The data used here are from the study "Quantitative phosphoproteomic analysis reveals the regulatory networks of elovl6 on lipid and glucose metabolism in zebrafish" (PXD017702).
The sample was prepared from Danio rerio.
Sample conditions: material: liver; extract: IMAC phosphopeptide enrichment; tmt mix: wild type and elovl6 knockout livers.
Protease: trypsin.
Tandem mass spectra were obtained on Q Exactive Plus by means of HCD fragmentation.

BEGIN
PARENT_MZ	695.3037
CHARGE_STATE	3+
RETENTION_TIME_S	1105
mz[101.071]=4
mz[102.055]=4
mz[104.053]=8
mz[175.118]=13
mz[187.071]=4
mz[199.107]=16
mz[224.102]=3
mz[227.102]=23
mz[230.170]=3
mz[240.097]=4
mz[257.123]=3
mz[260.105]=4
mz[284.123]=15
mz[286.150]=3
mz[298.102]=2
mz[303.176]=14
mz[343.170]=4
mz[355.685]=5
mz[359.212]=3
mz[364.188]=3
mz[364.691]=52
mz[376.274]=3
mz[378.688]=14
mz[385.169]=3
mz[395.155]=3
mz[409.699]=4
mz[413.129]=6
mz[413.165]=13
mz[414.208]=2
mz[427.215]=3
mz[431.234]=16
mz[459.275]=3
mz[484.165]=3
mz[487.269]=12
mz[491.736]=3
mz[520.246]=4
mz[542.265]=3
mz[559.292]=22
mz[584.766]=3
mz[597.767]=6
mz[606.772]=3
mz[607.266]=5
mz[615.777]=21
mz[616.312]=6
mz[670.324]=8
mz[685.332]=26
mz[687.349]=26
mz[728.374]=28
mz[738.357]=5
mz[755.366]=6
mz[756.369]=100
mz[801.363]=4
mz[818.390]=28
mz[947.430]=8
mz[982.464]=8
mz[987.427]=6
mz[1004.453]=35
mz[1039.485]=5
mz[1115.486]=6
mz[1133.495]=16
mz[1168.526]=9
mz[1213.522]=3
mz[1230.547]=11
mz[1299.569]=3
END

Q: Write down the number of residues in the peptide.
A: Number of residues: 16.

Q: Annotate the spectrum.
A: 101.071 is imm Q, 102.055 is imm E, 104.053 is imm M, 175.118 is y1, 187.071 is internal EG, 199.107 is internal PE-CO, 227.102 is internal PE, 230.170 is intact tag, 257.123 is internal QQ, 260.105 is internal MQ, 284.123 is internal PEG, 286.150 is y2-NH3, 303.176 is y2, 359.212 is b1, 409.699 is y6 2+, 413.165 is internal PEGE, 414.208 is y3-NH3, 431.234 is y3, 459.275 is a3, 487.269 is b3, 542.265 is y4-NH3, 559.292 is y4, 606.772 is y10-H2O 2+, 607.266 is y10-NH3 2+, 615.777 is y10 2+, 616.312 is b4, 670.324 is y5-NH3, 685.332 is b5-H3PO4, 687.349 is y5, 756.369 is b6-H3PO4, 801.363 is y6-NH3, 818.390 is y6, 947.430 is y7, 982.464 is b8-H3PO4, 987.427 is y8-NH3, 1004.453 is y8, 1039.485 is b9-H3PO4, 1115.486 is y9-H2O, 1133.495 is y9, 1168.526 is b10-H3PO4, 1213.522 is y10-NH3, 1230.547 is y10, 1299.569 is b11-H3PO4

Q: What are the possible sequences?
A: [TMT6plex]-EGAES[Phospho]APEGEMQQQQR (99%)

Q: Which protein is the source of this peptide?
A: Y-box-binding protein 1 (ybx1, B5DE31), residues 155 to 170.

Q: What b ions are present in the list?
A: b1, b3 and b4.

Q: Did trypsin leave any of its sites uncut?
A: No missed sites.

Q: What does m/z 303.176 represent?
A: m/z 303.176 corresponds to y2, i.e. the last 2 residues (QR), charge 1+.